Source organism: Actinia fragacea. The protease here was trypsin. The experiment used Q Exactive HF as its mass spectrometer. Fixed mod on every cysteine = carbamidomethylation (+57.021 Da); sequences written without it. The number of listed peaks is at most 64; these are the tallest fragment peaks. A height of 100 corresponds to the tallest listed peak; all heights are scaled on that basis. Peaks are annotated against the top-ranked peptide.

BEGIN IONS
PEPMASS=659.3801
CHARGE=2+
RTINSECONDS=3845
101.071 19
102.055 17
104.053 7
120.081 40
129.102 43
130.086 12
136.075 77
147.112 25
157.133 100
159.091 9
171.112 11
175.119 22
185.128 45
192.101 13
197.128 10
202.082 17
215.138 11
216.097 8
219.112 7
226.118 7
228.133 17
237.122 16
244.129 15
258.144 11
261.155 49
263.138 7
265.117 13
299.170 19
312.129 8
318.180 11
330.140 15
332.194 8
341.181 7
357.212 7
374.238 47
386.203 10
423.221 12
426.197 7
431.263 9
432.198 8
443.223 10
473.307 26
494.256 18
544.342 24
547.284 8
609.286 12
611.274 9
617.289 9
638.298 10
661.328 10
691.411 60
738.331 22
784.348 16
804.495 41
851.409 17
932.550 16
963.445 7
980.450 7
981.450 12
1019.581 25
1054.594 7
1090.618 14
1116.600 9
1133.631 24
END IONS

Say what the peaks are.
147.112 is y1, 261.155 is y2, 374.238 is y3, 473.307 is y4, 544.342 is y5, 691.411 is y6, 804.495 is y7, 932.550 is y8, 1019.581 is y9, 1133.631 is y10, 185.128 is b2, 299.170 is b3, 386.203 is b4, 129.102 is y1-H2O, 130.086 is y1-NH3, 244.129 is y2-NH3, 357.212 is y3-NH3, 1116.600 is y10-NH3, 157.133 is a2, 171.112 is int. AV, 202.082 is int. NS, 216.097 is int. SQ, 219.112 is int. FA, 228.133 is int. LN, 312.129 is int. NSQ-H2O, 318.180 is int. FAV, 330.140 is int. NSQ, 332.194 is int. IFA, 431.263 is int. IFAV, 443.223 is int. LNSQ, 101.071 is immonium Q, 120.081 is immonium F

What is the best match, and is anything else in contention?
1. ALNSQIFAVLNK, probability 0.99
Probable co-eluting peptide: YTFKDEPLEIEDAFEK, 3+, precursor 658.65. Ions: 265.117 is b2, 423.221 is y3, 494.256 is y4, 609.286 is y5, 738.331 is y6, 784.348 is b6, 851.409 is y7, 980.450 is y8